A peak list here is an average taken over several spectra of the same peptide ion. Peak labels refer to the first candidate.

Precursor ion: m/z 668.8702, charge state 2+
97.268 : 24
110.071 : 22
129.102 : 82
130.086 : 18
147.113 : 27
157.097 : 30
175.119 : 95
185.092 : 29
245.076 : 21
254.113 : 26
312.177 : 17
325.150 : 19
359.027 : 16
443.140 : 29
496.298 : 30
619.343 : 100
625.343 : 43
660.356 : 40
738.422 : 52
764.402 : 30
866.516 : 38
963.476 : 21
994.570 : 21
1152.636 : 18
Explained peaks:
y1 +R	175.12
y2 +H	312.18
y4 +AL	496.30
y5 +E	625.34
y6 +L	738.42
y7 +K	866.52
y8 +Q	994.57
y10 +SA	1152.64
b2 +SP	185.09
b3-18	254.11
b4-18	325.15
a2	157.10
p-17(2+)	660.36
imm. H	110.07
Matches:
1) SPSAQKLEALHR [0.99]
Chemical formula: C57H97N19O18; Matched intensity: 57%; Bonds covered: 8 of 11; Source protein: Trifunctional NAD biosynthesis/regulator protein NadR (nadR, P27278); Protein positions: 42-53; Protein's organism: Escherichia coli

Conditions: The sample is from Escherichia coli. The technique used to fragment the peptides was HCD.